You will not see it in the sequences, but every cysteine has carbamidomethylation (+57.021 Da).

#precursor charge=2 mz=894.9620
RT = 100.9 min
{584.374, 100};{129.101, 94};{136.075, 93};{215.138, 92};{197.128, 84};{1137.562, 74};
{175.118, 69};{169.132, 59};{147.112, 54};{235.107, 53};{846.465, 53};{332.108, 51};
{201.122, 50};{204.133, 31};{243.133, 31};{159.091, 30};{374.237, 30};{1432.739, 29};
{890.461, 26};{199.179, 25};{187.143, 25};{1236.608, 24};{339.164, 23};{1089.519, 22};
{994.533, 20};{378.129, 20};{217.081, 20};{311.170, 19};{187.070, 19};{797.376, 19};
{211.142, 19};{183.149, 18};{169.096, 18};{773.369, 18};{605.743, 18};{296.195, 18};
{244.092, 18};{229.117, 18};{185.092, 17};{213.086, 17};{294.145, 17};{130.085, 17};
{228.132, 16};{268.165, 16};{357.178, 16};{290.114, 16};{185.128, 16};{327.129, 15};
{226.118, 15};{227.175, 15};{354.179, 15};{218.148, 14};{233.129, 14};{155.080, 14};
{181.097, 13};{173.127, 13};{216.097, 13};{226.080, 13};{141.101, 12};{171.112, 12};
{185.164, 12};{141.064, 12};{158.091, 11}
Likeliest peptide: ELNPVVGYW[+31.9898]DPLGIGK (high)
PTMs: dioxidation on W9 | Elemental formula: C83H125N19O25 | Calculated mass: 1787.9094 Da | Precursor mass error: +0.0 ppm | Intensity explained: 40% | Backbone bonds with an ion: 7 of 15 | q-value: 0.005 | Protein: Uncharacterized protein (PANT1444_LOCUS19390, A0A7S0I1M8) | Species: Phaeocystis antarctica | Observed mass: 1787.909 Da
Peak identities:
{584.374, 100} y_6;{129.101, 94} y_1-H2O;{136.075, 93} immonium Y;{215.138, 92} a_2;{197.128, 84} unknown;{1137.562, 74} unknown;
{175.118, 69} unknown;{169.132, 59} unknown;{147.112, 54} y_1;{235.107, 53} unknown;{846.465, 53} unknown;{332.108, 51} unknown;
{201.122, 50} unknown;{204.133, 31} y_2;{243.133, 31} b_2;{159.091, 30} immonium W;{374.237, 30} y_4;{1432.739, 29} y_13;
{890.461, 26} unknown;{199.179, 25} unknown;{187.143, 25} unknown;{1236.608, 24} y_11;{339.164, 23} b_3-H2O;{1089.519, 22} unknown;
{994.533, 20} unknown;{378.129, 20} unknown;{217.081, 20} unknown;{311.170, 19} int NPV;{187.070, 19} unknown;{797.376, 19} unknown;
{211.142, 19} unknown;{183.149, 18} unknown;{169.096, 18} unknown;{773.369, 18} unknown;{605.743, 18} unknown;{296.195, 18} int PVV;
{244.092, 18} unknown;{229.117, 18} unknown;{185.092, 17} unknown;{213.086, 17} unknown;{294.145, 17} unknown;{130.085, 17} y_1-NH3;
{228.132, 16} int GIG;{268.165, 16} int PLG;{357.178, 16} b_3;{290.114, 16} unknown;{185.128, 16} unknown;{327.129, 15} unknown;
{226.118, 15} unknown;{227.175, 15} unknown;{354.179, 15} unknown;{218.148, 14} unknown;{233.129, 14} unknown;{155.080, 14} unknown;
{181.097, 13} unknown;{173.127, 13} unknown;{216.097, 13} unknown;{226.080, 13} unknown;{141.101, 12} unknown;{171.112, 12} unknown;
{185.164, 12} unknown;{141.064, 12} unknown;{158.091, 11} unknown

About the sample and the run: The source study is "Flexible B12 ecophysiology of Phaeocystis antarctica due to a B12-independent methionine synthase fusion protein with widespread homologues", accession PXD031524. Sample from Phaeocystis antarctica. Protease for the digest: trypsin. Data were collected on Q Exactive.